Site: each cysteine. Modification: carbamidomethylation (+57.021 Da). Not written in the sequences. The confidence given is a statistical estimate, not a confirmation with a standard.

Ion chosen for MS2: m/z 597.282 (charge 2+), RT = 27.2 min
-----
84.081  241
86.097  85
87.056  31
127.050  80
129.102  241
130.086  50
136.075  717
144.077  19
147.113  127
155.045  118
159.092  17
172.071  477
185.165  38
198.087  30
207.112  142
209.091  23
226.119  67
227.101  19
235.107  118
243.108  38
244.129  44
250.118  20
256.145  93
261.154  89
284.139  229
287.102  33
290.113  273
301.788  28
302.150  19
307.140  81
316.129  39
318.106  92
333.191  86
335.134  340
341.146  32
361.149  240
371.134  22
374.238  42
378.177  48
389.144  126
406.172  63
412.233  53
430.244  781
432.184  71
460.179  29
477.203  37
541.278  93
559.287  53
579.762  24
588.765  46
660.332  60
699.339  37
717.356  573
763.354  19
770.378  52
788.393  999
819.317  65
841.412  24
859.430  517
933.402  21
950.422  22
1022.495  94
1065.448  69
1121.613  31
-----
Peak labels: y1 = 147.113 | y2 = 333.191 | y3 = 430.244 | y4 = 559.287 | y5 = 660.332 | y6 = 717.356 | y7 = 788.393 | y8 = 859.430 | y9 = 1022.495 | b2 = 172.071 | b3 = 335.134 | b4 = 406.172 | y1-H2O = 129.102 | y1-NH3 = 130.086 | y3-H2O = 412.233 | y4-H2O = 541.278 | y6-H2O = 699.339 | y7-H2O = 770.378 | y8-H2O = 841.412 | b2-NH3 = 155.045 | b3-NH3 = 318.106 | b4-NH3 = 389.144 | b5-NH3 = 460.179 | a2 = 144.077 | a3 = 307.140 | a4 = 378.177 | p-NH3^2+ = 588.765 | internal YA-CO = 207.112 | internal EP-H2O = 209.091 | internal EP = 227.101 | internal YA = 235.107 | internal PW-CO = 256.145 | internal PW = 284.139 | Imm-K-NH3 = 84.081 | Imm-N = 87.056 | Imm-Y = 136.075 | Imm-W = 159.092
Interpretation: GNYAAGTEPWK
Reliability: very high
Mods: none; Cleavages seen: 9 of 10; Species: Sordaria macrospora; Precursor neutral mass: 1192.549 Da

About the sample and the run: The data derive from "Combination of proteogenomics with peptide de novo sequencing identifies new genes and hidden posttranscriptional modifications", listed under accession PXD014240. The sample was obtained from Sordaria macrospora. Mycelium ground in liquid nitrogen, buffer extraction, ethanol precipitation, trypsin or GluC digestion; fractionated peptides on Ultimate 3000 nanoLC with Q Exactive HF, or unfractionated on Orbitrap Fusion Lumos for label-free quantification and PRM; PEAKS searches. Conditions of this sample: strain: R19027 (wild type); genotype: wild type; genome: PRJNA391581; material: mycelium; time: 7 days; medium: BMM liquid medium; method: trypsin digestion, pH 8. The protein sample was treated with trypsin for digestion.